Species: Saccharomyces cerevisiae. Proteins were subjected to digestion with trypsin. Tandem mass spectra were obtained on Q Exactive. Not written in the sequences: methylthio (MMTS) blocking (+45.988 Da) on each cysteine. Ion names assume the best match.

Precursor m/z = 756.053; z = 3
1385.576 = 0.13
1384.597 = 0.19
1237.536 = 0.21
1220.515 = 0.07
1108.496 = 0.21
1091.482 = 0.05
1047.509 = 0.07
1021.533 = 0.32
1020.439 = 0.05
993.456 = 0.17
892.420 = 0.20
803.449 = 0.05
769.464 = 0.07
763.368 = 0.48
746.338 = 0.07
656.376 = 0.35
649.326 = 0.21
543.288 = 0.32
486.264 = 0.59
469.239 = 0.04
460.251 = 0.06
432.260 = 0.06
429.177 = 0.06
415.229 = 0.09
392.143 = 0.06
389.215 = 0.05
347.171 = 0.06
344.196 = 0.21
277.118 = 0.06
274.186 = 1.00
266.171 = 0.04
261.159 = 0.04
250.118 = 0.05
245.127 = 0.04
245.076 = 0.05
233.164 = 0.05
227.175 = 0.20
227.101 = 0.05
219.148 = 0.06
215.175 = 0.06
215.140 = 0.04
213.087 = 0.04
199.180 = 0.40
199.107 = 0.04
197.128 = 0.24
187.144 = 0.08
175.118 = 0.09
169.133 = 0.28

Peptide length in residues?
19 residues long.

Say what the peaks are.
y1 = 175.118, y2 = 274.186, y3 = 389.215, y4 = 486.264, y5 = 649.326, y6 = 763.368, y7 = 892.420, y8 = 993.456, y9 = 1108.496, y10 = 1237.536, y11 = 1384.597, b2 = 227.175, b7 = 769.464, y4-NH3 = 469.239, y6-NH3 = 746.338, y9-NH3 = 1091.482, y10-NH3 = 1220.515, a2 = 199.180, PV-CO internal = 169.133, PV internal = 197.128, PD internal = 213.087, LF-CO internal = 233.164, ED internal = 245.076, LF internal = 261.159, FE internal = 277.118, PVF internal = 344.196, FAQ internal = 347.171, FED internal = 392.143, FAQL internal = 460.251, PVFAQ internal = 543.288, PVFAQL internal = 656.376

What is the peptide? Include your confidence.
ILPVFAQLFEDTENYPDVR (prob. 99%)

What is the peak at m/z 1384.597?
You are looking at y11 at m/z 1384.597, which corresponds to the last 11 residues (FEDTENYPDVR), charge 1+.

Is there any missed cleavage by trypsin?
None were missed.

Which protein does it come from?
DNA mismatch repair protein HSM3 (HSM3, P38348), residues 263 to 281.

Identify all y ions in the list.
y1, y2, y3, y4, y5, y6, y7, y8, y9, y10 and y11.